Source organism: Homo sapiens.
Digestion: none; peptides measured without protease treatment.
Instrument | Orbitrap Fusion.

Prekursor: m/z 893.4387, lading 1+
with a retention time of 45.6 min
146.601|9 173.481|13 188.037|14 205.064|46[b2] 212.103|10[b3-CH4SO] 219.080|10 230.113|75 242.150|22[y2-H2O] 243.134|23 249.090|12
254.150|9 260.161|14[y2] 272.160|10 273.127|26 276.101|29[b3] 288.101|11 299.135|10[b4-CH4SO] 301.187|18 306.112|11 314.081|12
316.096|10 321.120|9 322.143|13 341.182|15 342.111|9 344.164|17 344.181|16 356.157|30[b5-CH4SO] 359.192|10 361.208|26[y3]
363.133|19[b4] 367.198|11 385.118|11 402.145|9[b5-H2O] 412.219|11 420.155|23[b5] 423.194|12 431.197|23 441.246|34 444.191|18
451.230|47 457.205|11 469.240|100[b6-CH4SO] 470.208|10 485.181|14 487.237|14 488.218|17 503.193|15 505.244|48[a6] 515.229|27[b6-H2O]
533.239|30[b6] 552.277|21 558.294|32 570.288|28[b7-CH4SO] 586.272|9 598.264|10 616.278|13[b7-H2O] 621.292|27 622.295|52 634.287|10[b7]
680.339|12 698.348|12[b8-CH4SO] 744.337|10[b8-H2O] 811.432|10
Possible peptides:
1. GM(ox)ASGITQI, high
PTMs: oxidation on M2
Calculated mass: 892.4324 Da
Explained intensity: 40%
Bond coverage: 6 of 8
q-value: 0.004
Observed mass: 892.431 Da